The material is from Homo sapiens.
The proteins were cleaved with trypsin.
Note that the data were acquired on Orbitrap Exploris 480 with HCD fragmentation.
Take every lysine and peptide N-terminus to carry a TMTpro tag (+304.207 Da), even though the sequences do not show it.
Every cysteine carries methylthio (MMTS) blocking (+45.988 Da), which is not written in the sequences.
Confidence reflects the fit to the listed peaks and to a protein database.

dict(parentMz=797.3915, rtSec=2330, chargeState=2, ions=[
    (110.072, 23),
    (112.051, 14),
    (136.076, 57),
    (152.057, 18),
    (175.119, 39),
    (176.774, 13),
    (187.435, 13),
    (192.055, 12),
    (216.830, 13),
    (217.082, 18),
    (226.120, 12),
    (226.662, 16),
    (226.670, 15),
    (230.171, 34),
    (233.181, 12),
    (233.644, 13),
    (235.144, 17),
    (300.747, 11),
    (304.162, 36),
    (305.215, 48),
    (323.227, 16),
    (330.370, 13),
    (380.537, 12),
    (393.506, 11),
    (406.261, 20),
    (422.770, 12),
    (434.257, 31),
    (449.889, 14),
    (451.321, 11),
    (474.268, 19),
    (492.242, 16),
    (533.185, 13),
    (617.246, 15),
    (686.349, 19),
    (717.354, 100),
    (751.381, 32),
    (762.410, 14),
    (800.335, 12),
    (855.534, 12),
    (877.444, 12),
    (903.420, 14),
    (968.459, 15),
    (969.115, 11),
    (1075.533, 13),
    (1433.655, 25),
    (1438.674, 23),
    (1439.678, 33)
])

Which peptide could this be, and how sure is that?
1. WEAADLGNEER [confident]

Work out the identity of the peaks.
175.119 -> y1+ | 304.162 -> y2+ | 305.215 -> intact tag | 717.354 -> y6+ | 762.410 -> b4+ | 877.444 -> b5+ | 903.420 -> y8+

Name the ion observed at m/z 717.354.
Ion y6+ is the peak at m/z 717.354: the last 6 residues (LGNEER), charge 1+.

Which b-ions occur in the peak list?
b4 and b5.

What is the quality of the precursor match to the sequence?
The deviation from the calculated m/z of 797.3950 is -4.4 ppm.

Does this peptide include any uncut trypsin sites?
Missed cleavages: none.